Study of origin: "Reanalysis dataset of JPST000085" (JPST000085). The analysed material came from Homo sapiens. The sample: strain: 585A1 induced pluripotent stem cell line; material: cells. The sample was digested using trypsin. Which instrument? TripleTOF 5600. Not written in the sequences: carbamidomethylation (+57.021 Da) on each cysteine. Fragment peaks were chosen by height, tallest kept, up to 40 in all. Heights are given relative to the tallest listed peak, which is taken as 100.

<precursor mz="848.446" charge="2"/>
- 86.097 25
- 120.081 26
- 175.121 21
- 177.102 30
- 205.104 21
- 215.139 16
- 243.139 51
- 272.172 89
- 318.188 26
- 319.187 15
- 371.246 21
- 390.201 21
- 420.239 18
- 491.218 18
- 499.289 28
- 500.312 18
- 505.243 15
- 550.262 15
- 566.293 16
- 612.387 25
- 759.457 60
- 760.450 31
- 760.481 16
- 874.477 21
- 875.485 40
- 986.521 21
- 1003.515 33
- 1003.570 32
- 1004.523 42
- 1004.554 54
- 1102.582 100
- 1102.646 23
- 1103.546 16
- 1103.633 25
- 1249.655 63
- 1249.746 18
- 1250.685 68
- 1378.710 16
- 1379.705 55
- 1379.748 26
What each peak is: 175.12 (y1), 272.17 (y2), 371.25 (y3), 499.29 (y4), 612.39 (y5), 759.46 (y6), 874.48 (y7), 1003.52 (y8), 1102.58 (y9), 1249.66 (y10), 1378.71 (y11), 177.10 (a2), 390.20 (internal FLE), 491.22 (internal FVED), 86.10 (Imm-L/I), 120.08 (Imm-F)
Interpretation: GFLEFVEDFIQVPR (prob. 99%)
Modifications: none; Molecular formula: C81H118N18O22; Intensity explained: 47%; Species: Homo sapiens; Observed mass: 1694.877 Da; Order not fixed by the main ion series: G1-L3